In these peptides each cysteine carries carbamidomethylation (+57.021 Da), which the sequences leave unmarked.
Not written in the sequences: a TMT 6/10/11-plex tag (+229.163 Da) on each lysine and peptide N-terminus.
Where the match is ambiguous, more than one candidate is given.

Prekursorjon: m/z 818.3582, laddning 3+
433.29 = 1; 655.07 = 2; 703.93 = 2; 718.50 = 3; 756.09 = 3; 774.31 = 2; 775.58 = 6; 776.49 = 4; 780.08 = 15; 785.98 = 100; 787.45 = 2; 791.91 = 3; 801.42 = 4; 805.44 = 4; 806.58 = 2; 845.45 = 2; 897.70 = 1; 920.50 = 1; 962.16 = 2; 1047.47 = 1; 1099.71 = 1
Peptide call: QNGSNDSDRYS[+79.9663]DNEEGK
Match confidence: probable
Mods: phosphorylation on S11; Monoisotopic mass: 2452.0545 Da; Intensity explained: 74%; Cleavages seen: 5 of 16; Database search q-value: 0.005; From protein: Lamina-associated polypeptide 2, isoform alpha (TMPO, P42166); Residues: 174-190; Measured neutral mass: 2452.053 Da; Order taken from the database: Q1-D6, S7-D8, R9-S11, N13-E15, G16-K17
Peak annotations: {"y2": 433.29, "y9-H3PO4++": 655.07, "b11-H3PO4++": 718.50, "y11-H3PO4++": 756.09, "precursor-H3PO4+++": 785.98, "y5": 805.44, "y5 13C": 806.58, "b6": 845.45, "y6": 920.50, "b8": 1047.47}

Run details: The sample was obtained from Homo sapiens. Conditions of this sample: fraction: 2. Digested with trypsin. Peptides were fragmented with CID and the spectra were recorded on Orbitrap Fusion Lumos. Fragment m/z values are accurate only to about 0.5.